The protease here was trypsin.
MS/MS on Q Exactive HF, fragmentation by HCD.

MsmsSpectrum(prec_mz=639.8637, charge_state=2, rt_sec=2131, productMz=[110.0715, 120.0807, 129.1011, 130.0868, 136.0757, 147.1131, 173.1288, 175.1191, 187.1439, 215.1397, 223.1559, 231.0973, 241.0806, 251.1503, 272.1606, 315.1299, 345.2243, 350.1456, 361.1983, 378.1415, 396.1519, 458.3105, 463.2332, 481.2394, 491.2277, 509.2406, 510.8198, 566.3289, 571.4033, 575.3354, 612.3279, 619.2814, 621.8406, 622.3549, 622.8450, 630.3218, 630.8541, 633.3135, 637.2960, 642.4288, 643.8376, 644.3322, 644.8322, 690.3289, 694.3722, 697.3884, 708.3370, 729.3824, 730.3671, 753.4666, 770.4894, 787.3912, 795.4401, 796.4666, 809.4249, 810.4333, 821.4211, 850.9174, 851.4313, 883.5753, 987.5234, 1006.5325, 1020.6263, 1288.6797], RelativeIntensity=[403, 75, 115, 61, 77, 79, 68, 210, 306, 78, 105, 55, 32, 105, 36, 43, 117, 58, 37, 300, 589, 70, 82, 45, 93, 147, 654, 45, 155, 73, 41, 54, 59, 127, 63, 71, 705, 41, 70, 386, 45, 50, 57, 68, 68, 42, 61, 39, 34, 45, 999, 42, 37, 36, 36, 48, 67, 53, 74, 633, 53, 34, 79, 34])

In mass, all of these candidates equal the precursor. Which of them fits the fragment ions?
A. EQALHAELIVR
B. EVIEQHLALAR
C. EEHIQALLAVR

Choice C, EEHIQALLAVR. The number of matched b and y ions is 2 for A, 2 for B and 15 for C.

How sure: confident
Fragment annotation: 770.4894 (y7+), 630.8541 (prec-H2O++), 510.8198 (y9++), 883.5753 (y8+), 396.1519 (b3+), 110.0715 (imm. H), 642.4288 (y6+), 378.1415 (b3-H2O+), 175.1191 (y1+), 571.4033 (y5+), 509.2406 (b4+), 345.2243 (y3+), 223.1559 (internal HI-CO), 251.1503 (internal HI), 491.2277 (b4-H2O+), 1020.6263 (y9+), 575.3354 (y10++), 637.2960 (b5+), 458.3105 (y4+), 690.3289 (b6-H2O+), 821.4211 (b7+), 708.3370 (b6+), 231.0973 (a2+), 619.2814 (b5-H2O+), 987.5234 (b9-H2O+), 566.3289 (y10-H2O++), 753.4666 (y7-NH3+), 481.2394 (a4+), 241.0806 (b2-H2O+)